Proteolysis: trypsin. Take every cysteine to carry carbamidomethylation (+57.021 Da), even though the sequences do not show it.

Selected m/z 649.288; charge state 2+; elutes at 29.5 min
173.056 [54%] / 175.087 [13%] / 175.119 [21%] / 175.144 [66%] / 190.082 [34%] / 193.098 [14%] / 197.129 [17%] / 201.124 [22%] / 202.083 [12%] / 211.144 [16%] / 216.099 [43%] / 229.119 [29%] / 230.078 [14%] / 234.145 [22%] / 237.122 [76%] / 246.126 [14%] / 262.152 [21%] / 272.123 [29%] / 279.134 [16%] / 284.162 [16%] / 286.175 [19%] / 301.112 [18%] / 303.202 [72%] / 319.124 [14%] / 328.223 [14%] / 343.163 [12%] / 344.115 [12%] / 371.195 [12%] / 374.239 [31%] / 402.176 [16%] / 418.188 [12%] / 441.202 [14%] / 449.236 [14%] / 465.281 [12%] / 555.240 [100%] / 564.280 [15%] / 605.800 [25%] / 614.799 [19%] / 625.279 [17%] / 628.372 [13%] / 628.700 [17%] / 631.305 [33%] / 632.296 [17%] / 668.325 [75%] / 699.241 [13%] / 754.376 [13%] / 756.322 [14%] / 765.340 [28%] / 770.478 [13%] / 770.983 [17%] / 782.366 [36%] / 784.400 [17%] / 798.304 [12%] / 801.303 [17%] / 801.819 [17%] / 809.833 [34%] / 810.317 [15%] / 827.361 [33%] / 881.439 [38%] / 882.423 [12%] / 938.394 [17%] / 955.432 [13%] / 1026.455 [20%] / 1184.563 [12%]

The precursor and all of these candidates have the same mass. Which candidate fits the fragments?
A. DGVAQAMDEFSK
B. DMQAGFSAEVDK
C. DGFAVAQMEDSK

DGVAQAMDEFSK, candidate A.

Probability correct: 99%
Marked peaks: 173.056 is b2 | 827.361 is y7 | 272.123 is b3 | 234.145 is y2 | 1026.455 is y9 | 625.279 is y5 | 938.394 is y8-NH3 | 756.322 is y6 | 955.432 is y8 | 343.163 is b4